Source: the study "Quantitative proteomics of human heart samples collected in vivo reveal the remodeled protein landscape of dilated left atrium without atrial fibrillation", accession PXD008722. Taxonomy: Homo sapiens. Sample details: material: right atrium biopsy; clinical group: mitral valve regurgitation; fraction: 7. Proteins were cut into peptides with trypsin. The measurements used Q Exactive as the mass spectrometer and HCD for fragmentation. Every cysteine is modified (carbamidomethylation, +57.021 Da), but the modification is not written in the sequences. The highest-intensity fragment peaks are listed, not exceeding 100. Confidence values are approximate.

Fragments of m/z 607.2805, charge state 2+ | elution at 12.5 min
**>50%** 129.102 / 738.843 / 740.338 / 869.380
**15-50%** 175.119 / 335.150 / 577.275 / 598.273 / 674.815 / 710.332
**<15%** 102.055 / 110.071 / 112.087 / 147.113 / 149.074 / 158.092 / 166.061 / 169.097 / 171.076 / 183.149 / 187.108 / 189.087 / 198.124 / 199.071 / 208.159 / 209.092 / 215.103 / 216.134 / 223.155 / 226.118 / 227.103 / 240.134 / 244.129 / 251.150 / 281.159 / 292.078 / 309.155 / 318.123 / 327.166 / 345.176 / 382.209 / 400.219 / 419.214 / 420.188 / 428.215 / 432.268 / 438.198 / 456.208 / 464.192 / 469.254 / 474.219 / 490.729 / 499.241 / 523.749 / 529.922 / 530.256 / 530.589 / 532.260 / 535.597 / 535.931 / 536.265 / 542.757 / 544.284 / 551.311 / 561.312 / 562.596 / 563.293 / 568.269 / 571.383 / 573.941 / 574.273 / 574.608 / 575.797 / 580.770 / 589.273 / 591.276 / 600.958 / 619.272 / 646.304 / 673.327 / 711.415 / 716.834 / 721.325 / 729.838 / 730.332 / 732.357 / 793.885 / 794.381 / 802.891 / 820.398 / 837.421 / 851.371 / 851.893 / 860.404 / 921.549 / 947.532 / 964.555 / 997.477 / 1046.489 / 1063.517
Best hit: ESKEYLECR - 99%
Molecular formula: C50H80N14O19S
Monoisotopic mass: 1212.5445 Da
Error: +1.6 ppm
Explained intensity: 36%
Bonds covered: 8 of 8
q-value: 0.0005
Protein match: Cytochrome c oxidase assembly protein COX19 (COX19, Q49B96)
Residues: 54-62
Residues the ladder does not order: none
Ion assignments: 102.055 [a1] | 112.087 [immonium R-NH3] | 158.092 [y1-NH3] | 175.119 [y1] | 189.087 [a2] | 199.071 [b2-H2O] | 318.123 [y2-NH3] | 327.166 [b3-H2O] | 335.150 [y2] | 345.176 [b3] | 456.208 [b4-H2O] | 464.192 [y3] | 474.219 [b4] | 490.729 [y7-NH3++] | 499.241 [y7++] | 542.757 [y8++] | 577.275 [y4] | 598.273 [precursor-H2O++] | 619.272 [b5-H2O] | 732.357 [b6-H2O] | 740.338 [y5] | 851.371 [y6-H2O] | 869.380 [y6] | 997.477 [y7]